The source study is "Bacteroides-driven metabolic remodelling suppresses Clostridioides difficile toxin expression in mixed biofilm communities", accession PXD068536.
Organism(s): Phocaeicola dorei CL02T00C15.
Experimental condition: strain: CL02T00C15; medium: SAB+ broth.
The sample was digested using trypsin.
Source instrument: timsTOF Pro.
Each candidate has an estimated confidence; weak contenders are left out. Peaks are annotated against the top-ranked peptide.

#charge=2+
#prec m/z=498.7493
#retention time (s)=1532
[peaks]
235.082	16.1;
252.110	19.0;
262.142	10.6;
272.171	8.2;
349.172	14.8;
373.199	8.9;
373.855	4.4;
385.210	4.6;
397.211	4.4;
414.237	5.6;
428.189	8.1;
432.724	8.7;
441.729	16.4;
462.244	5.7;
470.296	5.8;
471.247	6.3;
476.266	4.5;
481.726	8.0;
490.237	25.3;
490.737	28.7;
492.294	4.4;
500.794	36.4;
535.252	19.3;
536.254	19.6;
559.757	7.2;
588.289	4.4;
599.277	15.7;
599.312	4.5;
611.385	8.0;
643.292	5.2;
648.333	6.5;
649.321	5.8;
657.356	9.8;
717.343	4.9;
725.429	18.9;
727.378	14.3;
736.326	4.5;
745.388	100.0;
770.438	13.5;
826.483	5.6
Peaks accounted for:
  262.142 y2 +DK
  349.172 y3 +S
  535.252 y4 +W
  745.388 y6 +PI
  373.199 y6++
  441.729 y7++ +H
  252.110 b2 +NH
  462.244 b4 +PI
  648.333 b5 +W
  727.378 y6-H2O
  432.724 y7-H2O++
  235.082 b2-NH3
  717.343 b6-H2O
  490.237 prec-NH3++
  490.737 prec-NH3++ M+1
Sequence: NHPIWSDK
Certainty: 99%
Modifications: none
Chemical formula: C45H65N13O13
Calculated mass: 995.4825 Da
Error: +1.6 ppm
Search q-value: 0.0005
Source protein: S-ribosylhomocysteine lyase (luxS, A0A5C6K954)
Location: 65-72
Organism: Phocaeicola dorei